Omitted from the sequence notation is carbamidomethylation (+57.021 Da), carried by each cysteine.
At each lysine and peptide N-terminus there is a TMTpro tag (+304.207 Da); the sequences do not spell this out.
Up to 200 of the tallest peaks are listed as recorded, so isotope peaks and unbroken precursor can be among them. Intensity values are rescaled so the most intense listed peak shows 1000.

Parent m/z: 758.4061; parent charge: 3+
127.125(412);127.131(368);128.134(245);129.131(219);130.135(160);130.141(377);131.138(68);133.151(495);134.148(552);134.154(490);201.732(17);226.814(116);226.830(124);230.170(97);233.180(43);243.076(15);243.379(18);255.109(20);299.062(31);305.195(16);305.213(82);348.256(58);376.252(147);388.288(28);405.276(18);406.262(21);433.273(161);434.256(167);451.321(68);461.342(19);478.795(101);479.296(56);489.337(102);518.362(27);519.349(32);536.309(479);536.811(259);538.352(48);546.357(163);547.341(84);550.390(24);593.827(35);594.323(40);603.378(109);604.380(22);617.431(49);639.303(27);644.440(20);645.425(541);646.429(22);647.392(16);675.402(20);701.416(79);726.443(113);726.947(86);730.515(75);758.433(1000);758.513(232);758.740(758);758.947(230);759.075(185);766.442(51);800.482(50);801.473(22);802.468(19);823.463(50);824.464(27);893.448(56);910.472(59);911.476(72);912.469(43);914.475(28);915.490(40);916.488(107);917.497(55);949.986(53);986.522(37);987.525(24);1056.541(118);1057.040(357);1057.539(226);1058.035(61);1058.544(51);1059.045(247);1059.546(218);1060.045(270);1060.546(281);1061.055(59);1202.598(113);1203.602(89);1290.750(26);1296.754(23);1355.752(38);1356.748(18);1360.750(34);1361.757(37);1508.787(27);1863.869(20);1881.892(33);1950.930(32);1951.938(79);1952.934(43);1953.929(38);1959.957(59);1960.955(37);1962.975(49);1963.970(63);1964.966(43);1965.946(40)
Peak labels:
451.321  y1
538.352  y2
701.416  y3
800.482  y4
478.795  y5^2+
536.309  y6^2+
593.827  y7^2+
376.252  b1
489.337  b2
603.378  b3
766.442  b4
823.463  b5
986.522  b6
1202.598  b8
348.256  a1
461.342  a2
305.213  cleaved tag
127.125  reporter
127.131  reporter
128.134  reporter
129.131  reporter
130.135  reporter
130.141  reporter
131.138  reporter
133.151  reporter
134.148  reporter
134.154  reporter
479.296  y5^2+ isotope
536.811  y6^2+ isotope
604.380  b3 isotope
824.464  b5 isotope
987.525  b6 isotope
1203.602  b8 isotope
First choice: AINYGYTDDRVYSK
Confidence in the match: 99%
Theoretical neutral mass: 2272.1985 Da | Matched intensity: 41% | Bond coverage: 13 of 13 | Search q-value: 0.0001 | Measured neutral mass: 2272.196 Da

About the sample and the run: Proteins were cut into peptides with trypsin. Instrument = Orbitrap Fusion Lumos.